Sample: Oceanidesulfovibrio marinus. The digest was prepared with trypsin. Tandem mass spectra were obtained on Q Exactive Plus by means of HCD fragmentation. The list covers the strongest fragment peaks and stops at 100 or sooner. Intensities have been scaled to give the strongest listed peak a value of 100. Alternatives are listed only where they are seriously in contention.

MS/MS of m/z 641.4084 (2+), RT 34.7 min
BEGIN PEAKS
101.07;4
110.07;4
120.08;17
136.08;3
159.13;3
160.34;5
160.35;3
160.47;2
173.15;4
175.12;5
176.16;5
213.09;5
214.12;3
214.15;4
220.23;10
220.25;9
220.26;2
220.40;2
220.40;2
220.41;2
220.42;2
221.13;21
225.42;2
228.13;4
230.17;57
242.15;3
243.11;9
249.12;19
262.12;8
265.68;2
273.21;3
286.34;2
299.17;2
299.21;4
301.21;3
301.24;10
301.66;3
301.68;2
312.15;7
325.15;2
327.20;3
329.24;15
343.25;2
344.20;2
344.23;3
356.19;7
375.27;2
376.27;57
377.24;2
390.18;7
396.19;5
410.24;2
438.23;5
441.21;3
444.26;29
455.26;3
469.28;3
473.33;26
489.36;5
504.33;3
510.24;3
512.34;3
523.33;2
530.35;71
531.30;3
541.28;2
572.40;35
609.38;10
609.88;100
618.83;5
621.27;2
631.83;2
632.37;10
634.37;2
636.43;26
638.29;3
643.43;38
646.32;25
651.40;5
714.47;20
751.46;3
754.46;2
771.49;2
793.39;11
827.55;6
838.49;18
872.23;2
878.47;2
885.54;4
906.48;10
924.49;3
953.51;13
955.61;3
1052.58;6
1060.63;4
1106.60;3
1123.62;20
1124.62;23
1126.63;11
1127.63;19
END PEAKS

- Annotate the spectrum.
  y1 at 376.27, y3 at 572.40, y4 at 643.43, y5 at 714.47, y6 at 827.55, y7 at 955.61, b3 at 214.12, b4 at 327.20, b5 at 455.26, b5-NH3 at 438.23, a4 at 299.21, immonium Q at 101.07, cleaved tag at 230.17

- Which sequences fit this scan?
  VGGLQIAAPVK[+229.1629]
Estimated confidence: 0.98

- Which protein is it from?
  Malate synthase G (glcB, A0ABX6NK01), residues 6 to 16.

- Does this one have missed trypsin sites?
  Missed cleavages: none.

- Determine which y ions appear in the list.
  y1, y3, y4, y5, y6 and y7.